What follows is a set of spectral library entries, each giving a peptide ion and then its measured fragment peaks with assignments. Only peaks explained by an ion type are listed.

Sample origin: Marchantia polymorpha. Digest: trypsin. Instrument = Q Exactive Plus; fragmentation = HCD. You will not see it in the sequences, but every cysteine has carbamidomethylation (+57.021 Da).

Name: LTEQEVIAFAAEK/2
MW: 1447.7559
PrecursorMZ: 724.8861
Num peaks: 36
101.0711 20 imm. Q
102.0550 21 imm. E
120.0805 22 imm. F
129.1020 34 y1-H2O
130.0858 12 y1-NH3
147.1124 28 y1
185.1278 9 internal IA
187.1434 50 a2
197.1277 50 b2-H2O
203.1022 12 internal TE-CO
213.0855 11 internal TE-H2O
215.1383 44 b2
231.0960 18 internal TE
240.0967 34 internal EQ-H2O
258.1076 31 internal EQ
276.1538 15 y2
326.1699 34 b3-H2O
347.1906 26 y3
357.1757 10 internal QEV
359.1543 18 internal TEQ
418.2277 40 y4
488.1943 10 internal TEQE
544.2902 26 y10-H2O++
565.2957 45 y5
601.2786 13 b5
609.3029 11 y11-NH3++
636.3331 94 y6
700.3516 10 b6
749.4158 100 y7
848.4844 75 y8
959.5107 9 y9-H2O
977.5265 82 y9
1088.5577 20 y10-NH3
1105.5831 44 y10
1234.6283 55 y11
1335.6698 13 y12
Chance of being right: 99%

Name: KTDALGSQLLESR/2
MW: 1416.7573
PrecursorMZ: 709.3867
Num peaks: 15
143.1170 33 internal LG-CO
158.0921 13 y1-NH3
171.1129 13 internal LG
175.1184 44 y1
230.1491 18 b2
262.1506 31 y2
416.2127 16 b4
529.2969 18 b5
700.3704 43 parent-H2O++
889.4686 100 y8
1002.5388 39 y9
1073.5809 38 y10
1188.6080 46 y11
1271.6405 17 y12-H2O
1289.6741 62 y12
Chance of being right: 99%

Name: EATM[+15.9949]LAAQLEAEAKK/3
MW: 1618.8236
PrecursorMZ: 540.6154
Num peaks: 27
101.0711 36 imm. Q
102.0552 49 a1
129.1021 100 y1-H2O
130.0861 26 y1-NH3
147.1126 50 y1
173.0919 49 a2
183.0759 28 b2-H2O
201.0868 18 b2
284.1233 14 b3-H2O
329.1815 23 y6-H2O++
346.2460 24 y3
431.1569 43 b4-H2O
450.2447 22 y8-NH3++
473.9201 21 y13+++
475.2865 24 y4
494.2755 22 y9++
529.7955 43 y10++
544.2402 28 b5-H2O
546.3232 65 y5
586.3372 33 y11++
615.2773 39 b6-H2O
657.3557 21 y6-H2O
659.8548 24 y12++
675.3649 80 y6
788.4495 64 y7
987.5432 24 y9
1058.5743 15 y10
Chance of being right: 99%

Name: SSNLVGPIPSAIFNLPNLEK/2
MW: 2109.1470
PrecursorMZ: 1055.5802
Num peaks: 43
120.0809 9 imm. F
129.1020 15 y1-H2O
130.0859 7 y1-NH3
147.1128 15 y1
155.0811 9 internal GP
183.1489 16 internal PI-CO
202.0814 8 internal SN
211.1429 8 internal PI
228.1337 5 internal NL
261.1163 8 a3
268.1646 10 internal GPI
271.1045 7 b3-H2O
289.1136 46 b3
315.1650 6 internal SNL
327.2013 5 internal NLV
369.2115 9 internal IPSA
374.2020 29 a4
384.1868 7 b4-H2O
389.2393 6 y3
402.1968 74 b4
454.2305 6 internal PNLE
483.2542 7 b5-H2O
484.2398 8 b5-NH3
501.2650 24 b5
540.2737 5 b6-H2O
541.2633 6 b6-NH3
558.2863 7 b6
600.3342 48 y5
671.8680 36 y12++
713.4142 8 y6
768.4225 10 b8
805.4429 7 y15++
827.4537 9 y7
934.4946 14 b10-H2O
935.4802 7 b10-NH3
974.5334 22 y8
1087.6080 7 y9
1158.6493 5 y10
1325.7030 5 y12-NH3
1342.7361 100 y12
1552.8694 33 y14
1609.8973 75 y15
1708.9719 14 y16
Chance of being right: 98%

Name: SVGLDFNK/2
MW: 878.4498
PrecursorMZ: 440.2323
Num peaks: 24
120.0806 4 imm. F
129.1021 9 y1-H2O
130.0858 2 y1-NH3
143.1176 3 internal GL-CO
147.1124 5 y1
159.1124 100 a2
171.1122 3 internal GL
187.1073 18 b2
226.1178 3 b3-H2O
235.1069 2 internal DF-CO
243.1452 1 y2-H2O
244.1284 7 b3
261.1554 11 y2
262.1180 1 internal FN
263.1021 2 internal DF
286.1388 8 internal GLD
377.1441 1 internal DFN
391.1954 1 y3-NH3
408.2226 8 y3
506.2259 1 y4-NH3
523.2492 8 y4
636.3323 2 y5
676.3289 2 y6-NH3
693.3544 49 y6
Chance of being right: 99%